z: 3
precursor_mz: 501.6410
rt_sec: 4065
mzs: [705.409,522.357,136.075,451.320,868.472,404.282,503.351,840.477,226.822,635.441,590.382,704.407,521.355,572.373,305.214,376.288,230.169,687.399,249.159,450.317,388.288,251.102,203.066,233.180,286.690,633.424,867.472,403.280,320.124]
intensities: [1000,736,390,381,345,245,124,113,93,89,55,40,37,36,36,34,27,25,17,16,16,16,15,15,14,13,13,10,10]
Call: [TMTpro]-VVSDYLAK[TMTpro] (99%)
Formula: C57[13C]14H117N11[15N]4O19
Calculated mass: 1501.9001 Da
Error: +0.7 ppm
Explained intensity: 91%
Cleavages seen: 7 of 7
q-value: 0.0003
Order not shown by the fragments: none
Annotation:
705.409: b4
522.357: y2
136.075: immonium Y
451.320: y1
868.472: b5
404.282: b1
503.351: b2
840.477: a5
635.441: y3
590.382: b3
572.373: b3-H2O
305.214: intact tag
376.288: a1
687.399: b4-H2O
203.066: SD internal

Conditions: Proteins were digested with trypsin. Instrument: Orbitrap Fusion Lumos.